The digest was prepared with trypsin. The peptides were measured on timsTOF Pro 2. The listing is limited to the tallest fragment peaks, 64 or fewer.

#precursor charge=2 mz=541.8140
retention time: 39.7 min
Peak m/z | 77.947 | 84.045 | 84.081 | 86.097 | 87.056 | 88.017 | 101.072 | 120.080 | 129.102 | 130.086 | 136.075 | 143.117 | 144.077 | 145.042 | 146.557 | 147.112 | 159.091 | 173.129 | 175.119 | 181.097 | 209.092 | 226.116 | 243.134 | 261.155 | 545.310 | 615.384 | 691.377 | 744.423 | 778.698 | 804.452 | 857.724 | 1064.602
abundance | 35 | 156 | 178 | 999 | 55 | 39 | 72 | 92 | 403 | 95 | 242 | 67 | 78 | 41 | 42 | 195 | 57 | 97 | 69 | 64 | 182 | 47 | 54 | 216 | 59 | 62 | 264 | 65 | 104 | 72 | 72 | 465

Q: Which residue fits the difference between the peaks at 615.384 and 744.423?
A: Peak-to-peak difference 129.039; matches glutamate (E), residue mass 129.043.

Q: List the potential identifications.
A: QPIELQINK
Probability correct: 99%

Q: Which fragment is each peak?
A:
mz,ion
86.10,immonium L/I
129.10,y1-H2O
691.38,b6-H2O
261.16,y2
147.11,y1
209.09,b2-NH3
84.08,immonium K-NH3
84.05,immonium E-H2O
130.09,y1-NH3
101.07,a1
804.45,b7-H2O
744.42,y6
615.38,y5
87.06,immonium N
243.13,internal IE
226.12,b2